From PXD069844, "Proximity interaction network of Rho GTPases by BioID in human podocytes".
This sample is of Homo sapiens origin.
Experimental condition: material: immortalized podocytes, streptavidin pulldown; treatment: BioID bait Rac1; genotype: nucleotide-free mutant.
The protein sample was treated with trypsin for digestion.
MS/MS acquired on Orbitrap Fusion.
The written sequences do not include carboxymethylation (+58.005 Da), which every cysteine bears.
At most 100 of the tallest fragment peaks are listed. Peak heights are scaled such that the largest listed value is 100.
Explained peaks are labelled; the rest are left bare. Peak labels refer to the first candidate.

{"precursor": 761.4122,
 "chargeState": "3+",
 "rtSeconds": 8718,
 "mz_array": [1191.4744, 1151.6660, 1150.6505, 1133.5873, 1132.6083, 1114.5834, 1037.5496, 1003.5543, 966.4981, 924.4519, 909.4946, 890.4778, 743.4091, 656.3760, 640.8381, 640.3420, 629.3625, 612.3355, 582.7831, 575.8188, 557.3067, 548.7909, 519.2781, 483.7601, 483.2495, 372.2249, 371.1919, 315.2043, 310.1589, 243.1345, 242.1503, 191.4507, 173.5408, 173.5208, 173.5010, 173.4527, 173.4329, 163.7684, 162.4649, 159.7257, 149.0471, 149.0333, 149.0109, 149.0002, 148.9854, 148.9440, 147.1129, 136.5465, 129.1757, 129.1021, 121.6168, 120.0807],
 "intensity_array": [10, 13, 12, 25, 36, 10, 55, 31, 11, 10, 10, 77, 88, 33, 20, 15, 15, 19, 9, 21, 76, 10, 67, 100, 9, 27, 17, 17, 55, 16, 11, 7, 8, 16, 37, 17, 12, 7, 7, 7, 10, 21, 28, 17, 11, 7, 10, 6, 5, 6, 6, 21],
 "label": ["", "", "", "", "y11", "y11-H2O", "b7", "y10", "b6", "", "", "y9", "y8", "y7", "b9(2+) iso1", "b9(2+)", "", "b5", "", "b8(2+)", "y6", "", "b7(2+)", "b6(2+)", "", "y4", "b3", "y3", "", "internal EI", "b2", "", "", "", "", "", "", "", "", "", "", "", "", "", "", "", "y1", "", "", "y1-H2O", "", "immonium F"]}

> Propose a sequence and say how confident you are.
IQEIQK(bio)AIELFSVGQGPAK
Probability: 0.90

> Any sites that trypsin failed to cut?
The peptide contains none.